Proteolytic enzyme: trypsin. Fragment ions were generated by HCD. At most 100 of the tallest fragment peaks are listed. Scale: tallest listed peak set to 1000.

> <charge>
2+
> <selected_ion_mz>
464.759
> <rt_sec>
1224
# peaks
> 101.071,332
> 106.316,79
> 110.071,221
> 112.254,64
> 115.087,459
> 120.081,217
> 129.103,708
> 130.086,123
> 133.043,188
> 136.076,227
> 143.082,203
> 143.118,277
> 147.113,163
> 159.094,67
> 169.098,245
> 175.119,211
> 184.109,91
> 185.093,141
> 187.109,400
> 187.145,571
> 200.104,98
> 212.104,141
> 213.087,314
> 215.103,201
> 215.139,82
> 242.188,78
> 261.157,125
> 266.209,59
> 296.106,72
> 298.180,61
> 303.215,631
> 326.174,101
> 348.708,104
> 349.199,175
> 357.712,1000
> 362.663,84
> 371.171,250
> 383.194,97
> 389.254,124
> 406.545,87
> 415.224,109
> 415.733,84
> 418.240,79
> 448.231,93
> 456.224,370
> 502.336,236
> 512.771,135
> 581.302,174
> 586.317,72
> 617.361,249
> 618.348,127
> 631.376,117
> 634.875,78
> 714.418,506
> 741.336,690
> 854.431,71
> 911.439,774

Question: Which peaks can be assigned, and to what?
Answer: y1 +K = 147.11 | y2 +N = 261.16 | y3 +K = 389.25 | y4 +I = 502.34 | y5 +D = 617.36 | y6 +P = 714.42 | y6++ = 357.71 | y7++ +D = 415.22 | b2 +VD = 215.10 | y1-H2O = 129.10 | y1-NH3 = 130.09 | y6-H2O++ = 348.71 | y6-NH3++ = 349.20 | b6-NH3++ = 326.17 | b7-NH3++ = 383.19 | a2 = 187.11

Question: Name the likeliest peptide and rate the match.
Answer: VDPDIKNK - secure

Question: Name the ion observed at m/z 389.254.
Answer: Peak m/z 389.254 -> y3: the last 3 residues (KNK), charge 1+.

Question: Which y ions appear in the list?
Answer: y1, y2, y3, y4, y5, y6 and y7.

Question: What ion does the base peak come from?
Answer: m/z 357.712 is labelled y6++, which refers to the last 6 residues (PDIKNK), charge 2+.

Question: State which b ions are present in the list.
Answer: b2.